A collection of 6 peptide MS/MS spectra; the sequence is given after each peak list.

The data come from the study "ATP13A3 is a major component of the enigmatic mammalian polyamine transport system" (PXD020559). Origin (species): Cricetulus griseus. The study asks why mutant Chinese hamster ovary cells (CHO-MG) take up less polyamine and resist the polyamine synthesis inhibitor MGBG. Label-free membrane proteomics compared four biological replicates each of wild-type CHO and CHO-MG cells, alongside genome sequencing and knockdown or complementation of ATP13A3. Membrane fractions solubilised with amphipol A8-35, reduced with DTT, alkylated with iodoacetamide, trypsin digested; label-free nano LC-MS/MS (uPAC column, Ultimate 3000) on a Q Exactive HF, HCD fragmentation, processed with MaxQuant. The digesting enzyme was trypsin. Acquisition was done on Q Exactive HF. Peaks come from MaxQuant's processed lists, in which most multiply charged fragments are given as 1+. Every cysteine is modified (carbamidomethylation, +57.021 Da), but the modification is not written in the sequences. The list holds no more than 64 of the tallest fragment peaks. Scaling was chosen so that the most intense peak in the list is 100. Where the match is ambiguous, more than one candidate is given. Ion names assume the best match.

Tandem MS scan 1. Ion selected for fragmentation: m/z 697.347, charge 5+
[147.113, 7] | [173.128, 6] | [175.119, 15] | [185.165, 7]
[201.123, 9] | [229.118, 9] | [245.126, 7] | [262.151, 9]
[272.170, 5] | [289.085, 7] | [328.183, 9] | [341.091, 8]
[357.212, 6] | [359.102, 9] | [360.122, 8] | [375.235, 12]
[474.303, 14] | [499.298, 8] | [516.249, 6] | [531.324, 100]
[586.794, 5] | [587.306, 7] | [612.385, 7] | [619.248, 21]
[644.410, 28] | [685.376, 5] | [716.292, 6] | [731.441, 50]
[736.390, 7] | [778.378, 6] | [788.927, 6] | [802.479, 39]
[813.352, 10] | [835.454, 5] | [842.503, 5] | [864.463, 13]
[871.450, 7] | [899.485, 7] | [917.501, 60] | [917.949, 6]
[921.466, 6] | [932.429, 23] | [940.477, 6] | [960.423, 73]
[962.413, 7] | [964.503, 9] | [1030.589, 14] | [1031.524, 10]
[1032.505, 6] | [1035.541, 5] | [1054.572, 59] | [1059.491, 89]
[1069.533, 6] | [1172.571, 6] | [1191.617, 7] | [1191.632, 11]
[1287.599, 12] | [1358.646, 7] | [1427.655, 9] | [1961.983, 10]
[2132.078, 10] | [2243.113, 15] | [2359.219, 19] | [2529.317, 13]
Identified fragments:
m/z 175.12: y(1)
m/z 272.17: y(2)
m/z 499.30: y(4)
m/z 612.39: y(5)
m/z 842.50: y(7)
m/z 1054.57: y(9)
m/z 1191.63: y(10)
m/z 1961.98: y(17)
m/z 2132.08: y(19)
m/z 2359.22: y(21)
m/z 2529.32: y(23)
m/z 619.25: b(5)
m/z 587.31: y(10)-H2O++
m/z 2243.11: y(20)-NH3
m/z 359.10: b(3)-H2O
m/z 1427.66: b(26)-NH3++
Sequence: ESCLEAYTGIVQGLKGDQENVHPDVMLVQPR - very likely, 90%
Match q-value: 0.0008

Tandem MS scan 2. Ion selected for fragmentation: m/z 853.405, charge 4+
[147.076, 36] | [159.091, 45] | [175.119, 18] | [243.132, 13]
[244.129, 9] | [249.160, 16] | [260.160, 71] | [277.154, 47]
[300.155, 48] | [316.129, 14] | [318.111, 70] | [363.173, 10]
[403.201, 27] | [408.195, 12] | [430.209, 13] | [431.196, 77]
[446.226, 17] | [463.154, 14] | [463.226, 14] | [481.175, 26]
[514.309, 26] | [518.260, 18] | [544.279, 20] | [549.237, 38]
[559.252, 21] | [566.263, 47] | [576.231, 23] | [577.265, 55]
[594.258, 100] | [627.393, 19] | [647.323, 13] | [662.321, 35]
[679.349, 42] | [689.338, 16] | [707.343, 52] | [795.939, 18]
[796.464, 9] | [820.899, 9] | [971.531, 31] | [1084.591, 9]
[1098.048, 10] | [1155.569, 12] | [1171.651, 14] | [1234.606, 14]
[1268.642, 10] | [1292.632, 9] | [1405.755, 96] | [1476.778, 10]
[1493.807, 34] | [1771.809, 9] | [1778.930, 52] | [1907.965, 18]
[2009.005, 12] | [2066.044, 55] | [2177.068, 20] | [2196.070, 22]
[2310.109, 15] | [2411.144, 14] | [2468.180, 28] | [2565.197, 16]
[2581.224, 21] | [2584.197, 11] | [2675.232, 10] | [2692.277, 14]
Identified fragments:
m/z 175.12: y(1)
m/z 514.31: y(4)
m/z 627.39: y(5)
m/z 971.53: y(8)
m/z 1171.65: y(10)
m/z 1405.76: y(12)
m/z 795.94: y(14)++
m/z 1778.93: y(16)
m/z 1907.97: y(17)
m/z 2009.01: y(18)
m/z 2066.04: y(19)
m/z 1098.05: y(20)++
m/z 2310.11: y(21)
m/z 1155.57: y(21)++
m/z 2411.14: y(22)
m/z 2468.18: y(23)
m/z 1234.61: y(23)++
m/z 244.13: b(3)
m/z 430.21: b(4)
m/z 559.25: b(5)
m/z 2177.07: y(20)-H2O
m/z 2565.20: y(24)-NH3
m/z 2692.28: y(25)-H2O
m/z 318.11: internal-EGM
m/z 159.09: immonium W
Sequence: SGVWEAAQNGTDEGTEGMGKPHSISQELPNKR - near certain, 99%
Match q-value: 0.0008

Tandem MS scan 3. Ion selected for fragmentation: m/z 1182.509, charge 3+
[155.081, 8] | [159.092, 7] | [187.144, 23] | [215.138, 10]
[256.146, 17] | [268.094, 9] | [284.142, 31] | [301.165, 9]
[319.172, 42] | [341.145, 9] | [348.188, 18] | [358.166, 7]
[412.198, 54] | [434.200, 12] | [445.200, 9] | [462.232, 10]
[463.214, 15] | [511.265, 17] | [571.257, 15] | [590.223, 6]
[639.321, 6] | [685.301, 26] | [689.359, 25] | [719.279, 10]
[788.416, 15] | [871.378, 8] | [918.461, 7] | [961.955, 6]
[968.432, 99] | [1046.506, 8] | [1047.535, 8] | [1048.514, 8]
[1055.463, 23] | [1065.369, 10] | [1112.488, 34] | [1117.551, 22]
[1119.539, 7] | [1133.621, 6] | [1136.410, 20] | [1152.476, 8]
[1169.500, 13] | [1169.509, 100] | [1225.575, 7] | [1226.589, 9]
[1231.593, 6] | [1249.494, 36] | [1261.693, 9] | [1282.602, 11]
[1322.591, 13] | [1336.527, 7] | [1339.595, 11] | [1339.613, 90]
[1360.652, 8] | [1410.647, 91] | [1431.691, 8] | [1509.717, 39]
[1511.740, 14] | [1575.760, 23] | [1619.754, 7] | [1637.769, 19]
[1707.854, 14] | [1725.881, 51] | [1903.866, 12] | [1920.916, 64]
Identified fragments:
m/z 319.17: y(3)
m/z 434.20: y(4)
m/z 571.26: y(5)
m/z 685.30: y(6)
m/z 871.38: y(7)
m/z 968.43: y(8)
m/z 1055.46: y(9)
m/z 1112.49: y(10)
m/z 1169.51: y(11)
m/z 1282.60: y(12)
m/z 1339.61: y(13)
m/z 1410.65: y(14)
m/z 1509.72: y(15)
m/z 1637.77: y(16)
m/z 1920.92: y(18)
m/z 1117.55: y(21)++
m/z 301.17: y(3)-H2O
m/z 1152.48: y(11)-NH3
m/z 1322.59: y(13)-NH3
m/z 1619.75: y(16)-H2O
m/z 1903.87: y(18)-NH3
m/z 155.08: internal-PG
m/z 341.15: internal-PGEG
m/z 412.20: internal-PWQ
m/z 511.27: internal-PWQV
m/z 639.32: internal-PWQVAG
m/z 159.09: immonium W
Sequence: ECSPGEGCAFCGEALPWQVAGLGGSPWNHDSGR - near certain, 99%
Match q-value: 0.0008

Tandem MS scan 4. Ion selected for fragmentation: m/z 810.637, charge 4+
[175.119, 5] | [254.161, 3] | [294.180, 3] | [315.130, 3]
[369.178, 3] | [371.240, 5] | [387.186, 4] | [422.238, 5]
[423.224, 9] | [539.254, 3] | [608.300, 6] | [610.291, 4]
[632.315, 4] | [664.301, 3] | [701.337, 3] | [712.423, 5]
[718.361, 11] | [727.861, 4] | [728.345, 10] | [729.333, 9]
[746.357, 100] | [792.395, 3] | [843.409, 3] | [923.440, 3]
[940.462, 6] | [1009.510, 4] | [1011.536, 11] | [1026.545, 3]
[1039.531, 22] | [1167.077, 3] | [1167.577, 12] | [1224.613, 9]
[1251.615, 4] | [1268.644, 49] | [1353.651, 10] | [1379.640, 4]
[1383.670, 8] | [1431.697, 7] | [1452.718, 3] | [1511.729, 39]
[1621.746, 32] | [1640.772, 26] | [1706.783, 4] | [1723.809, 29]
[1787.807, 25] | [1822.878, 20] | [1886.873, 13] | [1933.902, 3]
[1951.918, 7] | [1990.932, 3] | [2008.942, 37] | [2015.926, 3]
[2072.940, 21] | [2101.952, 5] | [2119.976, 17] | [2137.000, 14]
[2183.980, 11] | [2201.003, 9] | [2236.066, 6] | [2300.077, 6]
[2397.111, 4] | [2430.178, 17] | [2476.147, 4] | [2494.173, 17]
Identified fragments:
m/z 175.12: y(1)
m/z 371.24: y(3)
m/z 712.42: y(6)
m/z 1026.55: y(10)
m/z 1268.64: y(12)
m/z 1383.67: y(13)
m/z 727.86: y(14)++
m/z 1511.73: y(15)
m/z 1640.77: y(16)
m/z 1787.81: y(17)
m/z 1886.87: y(18)
m/z 2015.93: y(19)
m/z 2072.94: y(20)
m/z 2201.00: y(21)
m/z 2300.08: y(22)
m/z 2397.11: y(23)
m/z 2494.17: y(24)
m/z 254.16: b(2)
m/z 632.32: b(5)
m/z 746.36: b(6)
m/z 843.41: b(7)
m/z 940.46: b(8)
m/z 1039.53: b(9)
m/z 1224.61: b(11)
m/z 1353.65: b(12)
m/z 1452.72: b(13)
m/z 1009.51: y(10)-NH3
m/z 1251.62: y(12)-NH3
m/z 1723.81: y(17)-CH4SO
m/z 1822.88: y(18)-CH4SO
m/z 1951.92: y(19)-CH4SO
m/z 2008.94: y(20)-CH4SO
m/z 2137.00: y(21)-CH4SO
m/z 2183.98: y(21)-NH3
m/z 2236.07: y(22)-CH4SO
m/z 2430.18: y(24)-CH4SO
m/z 2476.15: y(24)-H2O
m/z 728.35: b(6)-H2O
m/z 729.33: b(6)-NH3
m/z 923.44: b(8)-NH3
m/z 718.36: a(6)
m/z 1011.54: a(9)
m/z 294.18: internal-PPV
m/z 315.13: internal-QGE
m/z 422.24: internal-PPVQ
m/z 608.30: internal-PPVQGE
Sequence: RPQYSNPPVQGEVM[Oxidation]EGADNQGAGEQGRPVR - near certain, 99%
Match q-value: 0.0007

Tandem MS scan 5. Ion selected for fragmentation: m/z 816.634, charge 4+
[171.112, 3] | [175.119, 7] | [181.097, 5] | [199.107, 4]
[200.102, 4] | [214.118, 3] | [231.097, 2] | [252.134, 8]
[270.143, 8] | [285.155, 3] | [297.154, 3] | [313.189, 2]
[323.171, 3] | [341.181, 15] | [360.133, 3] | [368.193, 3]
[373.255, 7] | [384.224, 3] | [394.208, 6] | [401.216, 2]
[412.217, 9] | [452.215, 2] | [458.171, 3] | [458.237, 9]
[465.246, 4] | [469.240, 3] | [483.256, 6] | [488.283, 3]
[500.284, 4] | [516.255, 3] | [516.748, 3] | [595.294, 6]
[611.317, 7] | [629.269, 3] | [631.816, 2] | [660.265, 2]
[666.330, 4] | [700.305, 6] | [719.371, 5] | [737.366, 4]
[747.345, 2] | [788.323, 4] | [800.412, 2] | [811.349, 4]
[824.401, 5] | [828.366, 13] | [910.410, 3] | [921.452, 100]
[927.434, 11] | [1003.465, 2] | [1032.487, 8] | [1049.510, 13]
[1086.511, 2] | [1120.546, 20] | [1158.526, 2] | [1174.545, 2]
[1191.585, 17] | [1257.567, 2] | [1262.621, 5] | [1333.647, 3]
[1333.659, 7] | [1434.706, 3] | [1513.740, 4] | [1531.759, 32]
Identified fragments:
m/z 175.12: y(1)
m/z 401.22: y(3)
m/z 458.24: y(4)
m/z 595.29: y(5)
m/z 666.33: y(6)
m/z 737.37: y(7)
m/z 824.40: y(8)
m/z 921.45: y(9)
m/z 1049.51: y(10)
m/z 1120.55: y(11)
m/z 1191.59: y(12)
m/z 1262.62: y(13)
m/z 631.82: y(13)++
m/z 1333.66: y(14)
m/z 1434.71: y(15)
m/z 1531.76: y(16)
m/z 1032.49: y(10)-NH3
m/z 516.26: y(10)-H2O++
m/z 516.75: y(10)-NH3++
m/z 1513.74: y(16)-H2O
m/z 458.17: b(5)-H2O
m/z 660.27: b(7)-H2O
m/z 788.32: b(8)-H2O
m/z 629.27: b(12)-NH3++
m/z 171.11: internal-PT-CO
m/z 181.10: internal-PT-H2O
m/z 199.11: internal-PT
m/z 200.10: internal-AQ
m/z 214.12: internal-AAA
m/z 231.10: internal-TE
m/z 252.13: internal-PTA-H2O
m/z 270.14: internal-PTA
m/z 285.16: internal-AAAA
m/z 297.15: internal-AQP
m/z 341.18: internal-PDK
m/z 360.13: internal-QCA
m/z 368.19: internal-AAQP
m/z 412.22: internal-PTAAA
m/z 469.24: internal-QPDK
m/z 483.26: internal-PTAAAA
m/z 700.31: internal-PDKQCA
Sequence: GGMTETTQPDKQCAQVPTAAAAQPSAAHGPER - very likely, 90%
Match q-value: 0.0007

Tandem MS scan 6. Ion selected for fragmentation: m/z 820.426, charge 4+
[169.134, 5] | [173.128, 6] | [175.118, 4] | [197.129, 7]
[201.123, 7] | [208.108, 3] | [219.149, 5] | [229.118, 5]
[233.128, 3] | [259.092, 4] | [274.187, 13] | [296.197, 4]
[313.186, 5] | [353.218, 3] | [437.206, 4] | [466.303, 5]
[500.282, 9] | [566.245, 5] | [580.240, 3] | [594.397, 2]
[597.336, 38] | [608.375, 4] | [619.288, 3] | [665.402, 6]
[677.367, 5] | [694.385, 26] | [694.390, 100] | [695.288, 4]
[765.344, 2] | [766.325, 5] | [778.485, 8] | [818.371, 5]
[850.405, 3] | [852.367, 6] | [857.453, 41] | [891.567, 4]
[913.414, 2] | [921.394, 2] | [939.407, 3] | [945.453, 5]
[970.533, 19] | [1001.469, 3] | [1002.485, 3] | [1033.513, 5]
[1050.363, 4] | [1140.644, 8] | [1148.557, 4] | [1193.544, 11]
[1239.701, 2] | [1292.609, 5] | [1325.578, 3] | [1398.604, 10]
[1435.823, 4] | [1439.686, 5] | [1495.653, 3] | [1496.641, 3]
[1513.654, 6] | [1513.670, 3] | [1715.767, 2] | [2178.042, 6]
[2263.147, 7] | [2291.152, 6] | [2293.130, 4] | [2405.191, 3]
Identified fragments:
m/z 175.12: y(1)
m/z 274.19: y(2)
m/z 500.28: y(4)
m/z 597.34: y(5)
m/z 694.39: y(6)
m/z 857.45: y(7)
m/z 970.53: y(8)
m/z 1140.64: y(10)
m/z 1239.70: y(11)
m/z 1435.82: y(13)
m/z 1715.77: b(16)
m/z 1002.49: b(28)+++
m/z 677.37: y(6)-NH3
m/z 208.11: b(2)-H2O
m/z 437.21: b(4)-NH3
m/z 566.25: b(5)-NH3
m/z 695.29: b(6)-NH3
m/z 765.34: b(7)-H2O
m/z 766.33: b(7)-NH3
m/z 852.37: b(8)-H2O
m/z 939.41: b(9)-H2O
m/z 1325.58: b(12)-H2O
m/z 1513.67: b(14)-H2O
m/z 913.41: b(17)-H2O++
m/z 2178.04: b(21)-H2O
m/z 2291.15: b(22)-H2O
m/z 2405.19: b(23)-NH3
m/z 169.13: internal-PV-CO
m/z 197.13: internal-PV
m/z 201.12: internal-VE-CO
m/z 229.12: internal-VE
m/z 259.09: internal-EE
m/z 296.20: internal-PVV
m/z 313.19: internal-PSK
m/z 353.22: internal-PVVG
m/z 466.30: internal-PVVGI
m/z 608.38: internal-PSKPVV
Sequence: QPVEEEASSKEESTPSKPVVGIIYPPPEVR - very likely, 90%
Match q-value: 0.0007